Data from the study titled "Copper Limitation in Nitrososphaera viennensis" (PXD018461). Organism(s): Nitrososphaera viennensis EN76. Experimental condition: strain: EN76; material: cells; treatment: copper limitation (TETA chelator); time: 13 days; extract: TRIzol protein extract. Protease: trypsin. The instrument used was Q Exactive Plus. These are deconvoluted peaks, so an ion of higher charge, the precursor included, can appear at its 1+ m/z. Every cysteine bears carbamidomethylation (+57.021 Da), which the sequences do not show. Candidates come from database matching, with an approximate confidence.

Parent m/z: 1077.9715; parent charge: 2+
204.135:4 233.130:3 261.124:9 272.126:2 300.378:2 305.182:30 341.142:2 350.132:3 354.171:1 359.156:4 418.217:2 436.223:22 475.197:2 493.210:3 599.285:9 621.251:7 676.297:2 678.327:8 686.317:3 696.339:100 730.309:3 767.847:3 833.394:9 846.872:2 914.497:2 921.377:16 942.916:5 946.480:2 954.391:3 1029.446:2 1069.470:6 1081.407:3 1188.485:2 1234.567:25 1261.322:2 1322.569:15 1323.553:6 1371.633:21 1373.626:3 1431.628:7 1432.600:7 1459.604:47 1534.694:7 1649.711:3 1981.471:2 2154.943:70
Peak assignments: 204.135 [y2 +GK]; 305.182 [y3 +T]; 436.223 [y4 +M]; 599.285 [y5 +Y]; 696.339 [y6 +P]; 833.394 [y7 +H]; 946.480 [y8 +L]; 1234.567 [y10 +CQ]; 1371.633 [y11 +H]; 686.317 [y11(2+)]; 1534.694 [y12 +Y]; 767.847 [y12(2+)]; 1649.711 [y13 +D]; 272.126 [b3 +VGD]; 359.156 [b4 +S]; 621.251 [b6 +FD]; 921.377 [b8 +YH]; 1081.407 [b9 +C]; 1322.569 [b11 +QL]; 1459.604 [b12 +H]; 730.309 [b12(2+)]; 418.217 [y4-H2O]; 678.327 [y6-H2O]; 341.142 [b4-H2O]; 1069.470 [prec-NH3(2+)]; 2154.943 [prec]; 233.130 [internal PY-CO]; 261.124 [internal PY]; 350.132 [internal DSF]; 493.210 [internal PYMT]
Suggested sequence: VGDSFDYHCQLHPYMTGK
Est. probability: 99%
Not ruled out: nothing close
PTMs: only the fixed ones
Molecular formula: C95H135N25O29S2
Precursor error: -0.7 ppm
Intensity explained: 90%
Cleavages seen: 14 of 17
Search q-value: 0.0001
Protein: Putative blue (Type 1) copper domain protein (NVIE_027550, A0A060HVG4)
Species: Nitrososphaera viennensis